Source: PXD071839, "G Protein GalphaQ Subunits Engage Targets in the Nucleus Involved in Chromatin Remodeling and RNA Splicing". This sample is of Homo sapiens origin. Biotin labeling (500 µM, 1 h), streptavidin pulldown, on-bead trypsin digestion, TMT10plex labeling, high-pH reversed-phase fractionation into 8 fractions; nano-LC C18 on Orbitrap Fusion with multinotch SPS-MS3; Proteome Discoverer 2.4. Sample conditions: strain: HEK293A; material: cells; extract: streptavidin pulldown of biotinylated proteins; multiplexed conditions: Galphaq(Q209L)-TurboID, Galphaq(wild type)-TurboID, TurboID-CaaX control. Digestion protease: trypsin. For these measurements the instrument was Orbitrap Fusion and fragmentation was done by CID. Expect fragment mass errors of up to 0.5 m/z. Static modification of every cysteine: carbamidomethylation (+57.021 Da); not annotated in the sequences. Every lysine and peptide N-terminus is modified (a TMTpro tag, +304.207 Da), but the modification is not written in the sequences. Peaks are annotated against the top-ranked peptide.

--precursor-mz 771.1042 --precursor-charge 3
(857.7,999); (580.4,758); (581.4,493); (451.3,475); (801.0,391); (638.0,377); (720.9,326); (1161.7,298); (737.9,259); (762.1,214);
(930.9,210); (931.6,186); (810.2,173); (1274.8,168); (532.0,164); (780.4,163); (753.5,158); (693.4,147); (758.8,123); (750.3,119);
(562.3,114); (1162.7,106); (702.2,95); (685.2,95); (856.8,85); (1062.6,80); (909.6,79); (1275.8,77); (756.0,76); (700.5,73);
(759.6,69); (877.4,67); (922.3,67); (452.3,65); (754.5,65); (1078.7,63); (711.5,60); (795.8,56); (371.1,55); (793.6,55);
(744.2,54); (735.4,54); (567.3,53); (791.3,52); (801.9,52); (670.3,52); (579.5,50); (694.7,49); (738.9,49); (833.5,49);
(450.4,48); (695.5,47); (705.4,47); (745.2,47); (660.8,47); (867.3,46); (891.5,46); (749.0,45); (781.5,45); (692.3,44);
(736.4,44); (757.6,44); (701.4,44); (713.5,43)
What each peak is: 451.3 [y(1)] | 580.4 [y(2)] | 693.4 [y(3)] | 780.4 [y(4)] | 909.6 [y(5)] | 660.8 [y(9)++] | 1062.6 [b(7)] | 532.0 [b(7)++] | 1161.7 [b(8)] | 1274.8 [b(9)] | 638.0 [b(9)++] | 702.2 [b(10)++] | 810.2 [b(12)++] | 562.3 [y(2)-H2O] | 801.0 [b(12)-H2O++] | 857.7 [b(13)-H2O++] | 452.3 [y(1) isotope] | 781.5 [y(4) isotope] | 1162.7 [b(8) isotope] | 1275.8 [b(9) isotope]
Suggested sequence: QLSTEQAVLQESLEK - very high
Monoisotopic mass: 2310.2928 Da
Backbone bonds with an ion: 9 of 14
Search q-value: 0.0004
Protein's organism: Homo sapiens
Measured neutral mass: 2310.291 Da
Order taken from the database: Q1-Q6